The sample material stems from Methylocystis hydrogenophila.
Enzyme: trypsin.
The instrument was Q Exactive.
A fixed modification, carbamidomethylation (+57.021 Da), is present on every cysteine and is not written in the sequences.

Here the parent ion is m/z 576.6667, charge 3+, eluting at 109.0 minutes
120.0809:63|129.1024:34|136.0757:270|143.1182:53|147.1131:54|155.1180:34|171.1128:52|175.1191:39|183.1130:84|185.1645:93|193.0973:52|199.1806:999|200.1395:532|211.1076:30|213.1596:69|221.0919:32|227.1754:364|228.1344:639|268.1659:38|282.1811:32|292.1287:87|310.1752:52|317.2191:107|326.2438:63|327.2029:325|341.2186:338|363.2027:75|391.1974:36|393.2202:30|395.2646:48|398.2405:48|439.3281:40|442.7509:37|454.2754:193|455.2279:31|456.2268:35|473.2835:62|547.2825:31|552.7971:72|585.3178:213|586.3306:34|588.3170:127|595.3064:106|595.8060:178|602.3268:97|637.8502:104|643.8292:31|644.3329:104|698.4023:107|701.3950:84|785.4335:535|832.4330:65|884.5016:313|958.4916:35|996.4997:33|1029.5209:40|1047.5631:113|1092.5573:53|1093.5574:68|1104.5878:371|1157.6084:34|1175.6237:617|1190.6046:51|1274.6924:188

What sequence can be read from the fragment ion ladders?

Neutral mass 1726.978 Da (precursor m/z 576.6667, 3+).

Take water plus a proton (19.018) as the start and read the y series from the C-terminus:
y1 147.1131: +128.0953 = K
y3 317.2191: +170.1060 = possibly A + V, or G + L/I (order not shown)
y4 454.2754: +137.0563 = H
y5 585.3178: +131.0424 = M
y6 698.4023: +113.0845 = L/I
y7 785.4335: +87.0312 = S
y8 884.5016: +99.0681 = V
y9 1047.5631: +163.0615 = Y
y10 1104.5878: +57.0247 = G
y11 1175.6237: +71.0359 = A
Gap from the last y ion to MH+: 552.36 = an unassigned stretch

The b ladder begins at 1.007 (a proton) and is read from the N-terminus:
b2 227.1754: +226.1681 = a gap consistent with L/I + L/I
b3 341.2186: +114.0432 = N

From b 341.2186, y 1175.6237 and the neutral mass: 212.15 = possibly L/I + V (order not shown)

That gives <226.1681>N<212.15>AGYVSLMH<170.1060>K; these steps do not settle the rest. I and L are not distinguished.

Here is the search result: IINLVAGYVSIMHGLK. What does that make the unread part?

II accounts for the 226.1681 gap (calc. 226.168).
LV accounts for the 212.15 gap (calc. 212.152).
GL accounts for the 170.1060 gap (calc. 170.106).
The peptide's calculated mass is 1726.980 Da.

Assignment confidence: firm, 99%
Peaks accounted for: [(147.1131, "y(1)"), (317.2191, "y(3)"), (454.2754, "y(4)"), (585.3178, "y(5)"), (698.4023, "y(6)"), (785.4335, "y(7)"), (393.2202, "y(7)(2+)"), (884.5016, "y(8)"), (442.7509, "y(8)(2+)"), (1047.5631, "y(9)"), (1104.5878, "y(10)"), (552.7971, "y(10)(2+)"), (1175.6237, "y(11)"), (588.3170, "y(11)(2+)"), (637.8502, "y(12)(2+)"), (227.1754, "b(2)"), (341.2186, "b(3)"), (129.1024, "y(1)-H2O"), (1157.6084, "y(11)-H2O"), (199.1806, "a(2)"), (143.1182, "internal VA-CO"), (171.1128, "internal VA"), (185.1645, "internal LV-CO"), (193.0973, "internal GY-CO"), (200.1395, "internal IN-CO"), (213.1596, "internal LV"), (221.0919, "internal GY"), (228.1344, "internal IN"), (292.1287, "internal AGY"), (327.2029, "internal NLV"), (391.1974, "internal VAGY"), (398.2405, "internal NLVA"), (136.0757, "Y immonium")]